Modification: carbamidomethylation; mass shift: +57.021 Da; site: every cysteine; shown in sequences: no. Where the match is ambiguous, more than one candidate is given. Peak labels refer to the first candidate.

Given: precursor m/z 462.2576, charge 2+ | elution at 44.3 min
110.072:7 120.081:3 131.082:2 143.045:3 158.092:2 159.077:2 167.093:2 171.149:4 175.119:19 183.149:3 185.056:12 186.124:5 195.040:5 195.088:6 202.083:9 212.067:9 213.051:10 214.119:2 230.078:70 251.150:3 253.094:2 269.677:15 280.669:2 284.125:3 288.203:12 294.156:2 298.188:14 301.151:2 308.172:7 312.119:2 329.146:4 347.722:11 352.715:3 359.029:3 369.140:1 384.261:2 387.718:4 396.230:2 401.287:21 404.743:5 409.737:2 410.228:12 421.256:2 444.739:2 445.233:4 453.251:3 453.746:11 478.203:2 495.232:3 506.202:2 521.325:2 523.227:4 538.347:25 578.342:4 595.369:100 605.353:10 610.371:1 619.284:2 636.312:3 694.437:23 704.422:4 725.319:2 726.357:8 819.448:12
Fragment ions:
595.369	y5
230.078	b2
538.347	y4
694.437	y6
401.287	y3
175.119	y1
269.677	y4^2
298.188	y5^2
288.203	y2
347.722	y6^2
453.746	precursor-NH3^2
213.051	b2-NH3
202.083	a2
212.067	b2-H2O
110.072	Imm-H
308.172	int. GHL
195.088	int. GH
186.124	int. NV-CO
404.743	y7^2
523.227	b5
578.342	y5-NH3
329.146	b3
636.312	b6
495.232	a5
251.150	int. HL
453.251	precursor-H2O^2
312.119	b3-NH3
167.093	int. GH-CO
384.261	y3-NH3
506.202	b5-NH3
301.151	a3
396.230	y7-NH3^2
214.119	int. NV
294.156	int. VGH
521.325	y4-NH3
619.284	b6-NH3
158.092	y1-NH3
421.256	int. GHLI
369.140	b4-NH3
First choice: DNVGHLIR 99%
Mods: none
Formula: C39H66N14O12
Calculated mass: 922.4985 Da
Error: +2.4 ppm
Share of listed intensity explained: 80%
Protein match: SHC-transforming protein 4 (SHC4, Q6S5L8)
Location: 588-595
Neutral mass: 922.501 Da
Residues whose order the peaks leave open: none

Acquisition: The sample comes from Homo sapiens. For these spectra the fragmentation method was HCD.